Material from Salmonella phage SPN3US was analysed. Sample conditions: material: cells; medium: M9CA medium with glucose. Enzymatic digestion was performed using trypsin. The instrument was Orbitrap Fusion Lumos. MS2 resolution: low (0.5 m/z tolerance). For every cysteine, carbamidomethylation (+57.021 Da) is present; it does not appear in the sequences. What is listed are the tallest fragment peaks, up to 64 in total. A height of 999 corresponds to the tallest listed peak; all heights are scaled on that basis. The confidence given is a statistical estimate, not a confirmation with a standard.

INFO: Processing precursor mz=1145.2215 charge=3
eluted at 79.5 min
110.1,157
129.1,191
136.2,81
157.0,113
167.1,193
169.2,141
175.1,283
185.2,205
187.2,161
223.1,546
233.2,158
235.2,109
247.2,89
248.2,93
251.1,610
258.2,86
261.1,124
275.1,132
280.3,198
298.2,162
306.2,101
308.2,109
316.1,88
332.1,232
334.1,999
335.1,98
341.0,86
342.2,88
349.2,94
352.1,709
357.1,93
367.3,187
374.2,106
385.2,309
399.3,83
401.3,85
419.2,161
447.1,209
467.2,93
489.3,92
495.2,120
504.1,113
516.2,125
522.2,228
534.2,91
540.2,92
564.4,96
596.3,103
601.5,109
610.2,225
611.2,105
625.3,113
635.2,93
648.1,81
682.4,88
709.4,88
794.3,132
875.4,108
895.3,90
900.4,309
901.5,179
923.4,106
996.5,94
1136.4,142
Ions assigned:
mz,ion
248.2,y2
385.2,y3
522.2,y4
635.2,y5
895.3,y7
875.4,y14 2+
251.1,b2
352.1,b3
129.1,y1-H2O
367.3,y3-H2O
334.1,b3-H2O
447.1,b4-H2O
223.1,a2
233.2,b2-H2O or b4 2+
996.5,y8 or y16 2+
110.1,H immonium
136.2,Y immonium
Best match: SYTLPSLPYAYDALEPHFDKQ(deam)TMEIHHTK
Probability correct: 70%
Other contenders: SYTLPSLPYAYDALEPHFDKQTMEIHHTK via the M+1 peak - 5%
Deamidation and a 13C precursor both add about 1 Da.